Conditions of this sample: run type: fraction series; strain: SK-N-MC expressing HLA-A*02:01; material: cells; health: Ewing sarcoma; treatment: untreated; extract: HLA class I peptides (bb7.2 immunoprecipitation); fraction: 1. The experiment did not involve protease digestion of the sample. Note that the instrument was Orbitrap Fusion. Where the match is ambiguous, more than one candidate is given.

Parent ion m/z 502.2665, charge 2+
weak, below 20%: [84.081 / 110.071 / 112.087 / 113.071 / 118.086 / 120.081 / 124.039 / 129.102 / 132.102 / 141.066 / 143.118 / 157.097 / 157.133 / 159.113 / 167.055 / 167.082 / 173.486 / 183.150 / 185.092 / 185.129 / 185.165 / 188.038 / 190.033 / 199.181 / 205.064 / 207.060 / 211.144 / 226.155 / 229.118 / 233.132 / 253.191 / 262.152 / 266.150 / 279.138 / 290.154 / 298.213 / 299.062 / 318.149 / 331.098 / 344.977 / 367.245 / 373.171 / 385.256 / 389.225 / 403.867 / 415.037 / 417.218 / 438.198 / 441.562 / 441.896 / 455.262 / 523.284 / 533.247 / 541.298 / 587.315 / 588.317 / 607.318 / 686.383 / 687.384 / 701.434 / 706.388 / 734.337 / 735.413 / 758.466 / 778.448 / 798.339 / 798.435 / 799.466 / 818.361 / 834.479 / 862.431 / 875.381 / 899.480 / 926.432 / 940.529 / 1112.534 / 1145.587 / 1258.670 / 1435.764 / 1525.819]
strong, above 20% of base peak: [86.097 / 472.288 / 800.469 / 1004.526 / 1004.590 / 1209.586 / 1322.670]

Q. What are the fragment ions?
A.
262.15 → y_2+
472.29 → y_4+
587.32 → y_5+
686.38 → y_6+
799.47 → y_7+
205.06 → b_2+
318.15 → b_3+
417.22 → b_4+
455.26 → y_4-NH3+
141.07 → b_2-CH4SO+
834.48 → b_8-CH4SO+
290.15 → a_3+
389.23 → a_4+
86.10 → immonium L/I
112.09 → immonium R-NH3

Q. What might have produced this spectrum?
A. GM(+15.99)IVDPLRS (near certain)

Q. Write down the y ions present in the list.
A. y2, y4, y5, y6 and y7.